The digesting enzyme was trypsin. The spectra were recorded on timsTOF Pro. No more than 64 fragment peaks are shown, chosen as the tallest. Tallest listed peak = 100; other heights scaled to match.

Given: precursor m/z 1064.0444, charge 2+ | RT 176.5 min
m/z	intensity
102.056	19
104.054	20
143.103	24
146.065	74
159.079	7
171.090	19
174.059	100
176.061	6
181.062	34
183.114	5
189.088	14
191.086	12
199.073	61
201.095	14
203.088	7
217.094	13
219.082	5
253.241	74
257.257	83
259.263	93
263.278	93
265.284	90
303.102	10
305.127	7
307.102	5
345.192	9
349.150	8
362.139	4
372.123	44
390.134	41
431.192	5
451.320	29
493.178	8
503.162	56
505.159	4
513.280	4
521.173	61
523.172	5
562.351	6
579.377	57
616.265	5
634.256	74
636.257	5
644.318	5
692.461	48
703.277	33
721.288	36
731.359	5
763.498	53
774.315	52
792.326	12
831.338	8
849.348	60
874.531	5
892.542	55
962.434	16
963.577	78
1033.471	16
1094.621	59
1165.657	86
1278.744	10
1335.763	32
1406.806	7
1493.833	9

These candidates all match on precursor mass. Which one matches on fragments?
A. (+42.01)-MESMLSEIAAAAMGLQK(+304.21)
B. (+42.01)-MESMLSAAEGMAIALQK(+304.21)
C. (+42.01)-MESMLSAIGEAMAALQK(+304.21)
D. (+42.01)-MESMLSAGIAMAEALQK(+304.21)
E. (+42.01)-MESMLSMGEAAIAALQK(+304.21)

Which one? D, (+42.01)-MESMLSAGIAMAEALQK(+304.21). Count the b and y ions that match: 11 for A, 14 for B, 16 for C, 22 for D and 12 for E.

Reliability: 0.99
What each peak is: {"imm(E)": 102.056, "imm(M)": 104.054, "a1": 146.065, "b1": 174.059, "internal-SM-CO": 191.086, "internal-SM": 219.082, "b2": 303.102, "a3": 362.139, "b3-H2O": 372.123, "b3": 390.134, "y1": 451.320, "a4": 493.178, "b4-H2O": 503.162, "b4": 521.173, "y2-NH3": 562.351, "y2": 579.377, "b5": 634.256, "y3": 692.461, "b6-H2O": 703.277, "b6": 721.288, "y4": 763.498, "b7-H2O": 774.315, "b7": 792.326, "b8-H2O": 831.338, "b8": 849.348, "y5-H2O": 874.531, "y5": 892.542, "b9": 962.434, "y6": 963.577, "b10": 1033.471, "y7": 1094.621, "y8": 1165.657, "y9": 1278.744, "y10": 1335.763, "y11": 1406.806, "y12": 1493.833}